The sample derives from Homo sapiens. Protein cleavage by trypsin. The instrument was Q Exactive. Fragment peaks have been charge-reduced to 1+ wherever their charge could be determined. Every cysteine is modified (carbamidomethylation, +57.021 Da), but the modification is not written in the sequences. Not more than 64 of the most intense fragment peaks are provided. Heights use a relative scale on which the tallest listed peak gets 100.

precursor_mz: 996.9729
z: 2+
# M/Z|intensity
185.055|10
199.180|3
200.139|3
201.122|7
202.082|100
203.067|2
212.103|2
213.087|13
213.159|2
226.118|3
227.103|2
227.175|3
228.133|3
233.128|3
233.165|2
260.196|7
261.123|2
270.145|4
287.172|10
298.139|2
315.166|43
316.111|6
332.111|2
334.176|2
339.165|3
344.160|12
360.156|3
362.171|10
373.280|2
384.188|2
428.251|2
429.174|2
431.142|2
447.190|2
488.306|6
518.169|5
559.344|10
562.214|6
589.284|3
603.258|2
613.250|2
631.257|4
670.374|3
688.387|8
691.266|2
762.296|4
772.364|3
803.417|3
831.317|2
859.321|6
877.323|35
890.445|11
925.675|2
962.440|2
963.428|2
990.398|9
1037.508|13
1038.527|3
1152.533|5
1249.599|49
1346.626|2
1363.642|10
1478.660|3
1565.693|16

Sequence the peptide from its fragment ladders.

Converting the precursor at m/z 996.9729 (2+) to neutral mass gives 1991.931 Da.

y-ion ladder, read starting at the C-terminus, from H2O plus a proton (19.018):
y2 260.196: +241.178 = tentatively K + L/I, order unknown
y3 373.280: +113.084 = L/I
y4 488.306: +115.026 = D
y5 559.344: +71.038 = A
y6 688.387: +129.043 = E
y7 803.417: +115.030 = D
y8 890.445: +87.028 = S
y9 1037.508: +147.063 = F
y10 1152.533: +115.025 = D
y11 1249.599: +97.066 = P
y12 1363.642: +114.043 = N
y13 1478.660: +115.018 = D
y14 1565.693: +87.033 = S
From the last y ion up to MH+: 427.25 = an unresolved gap

We read the b series from the N-terminus, starting from a proton (1.007):
b2 202.082: +201.075 = tentatively N + S, order unknown
b3 315.166: +113.084 = L/I
b4 428.251: +113.085 = L/I

From these steps alone: (201.075 Da)LLSDNPDFSDEADL(241.178 Da). Mass does not tell L from I, so L stands for either.

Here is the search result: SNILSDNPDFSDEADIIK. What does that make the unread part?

Gap 201.075 -> SN (201.075)
Gap 241.178 -> IK (241.179)
The peptide's calculated mass is 1991.932 Da.

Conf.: firm
Peak assignments:
| m/z | ion |
|---|---|
| 202.082 | b2 |
| 1249.599 | y11 |
| 315.166 | b3 |
| 1565.693 | y14 |
| 213.087 | internal PD |
| 1037.508 | y9 |
| 890.445 | y8 |
| 1363.642 | y12 |
| 287.172 | a3 |
| 559.344 | y5 |
| 185.055 | b2-NH3 |
| 688.387 | y6 |
| 260.196 | y2 |
| 201.122 | internal LS |
| 562.214 | internal PDFSD |
| 488.306 | y4 |
| 316.111 | internal DEA |
| 1152.533 | y10 |
| 670.374 | y6-H2O |
| 803.417 | y7 |
| 199.180 | internal IL-CO |
| 227.175 | internal IL |
| 360.156 | internal PDF |
| 228.133 | internal NI |
| 1478.660 | y13 |
| 200.139 | internal NI-CO |
| 298.139 | b3-NH3 |
| 431.142 | internal DEAD |
| 428.251 | b4 |
| 212.103 | internal NP |
| 373.280 | y3 |
| 447.190 | internal PDFS |
| 203.067 | internal SD |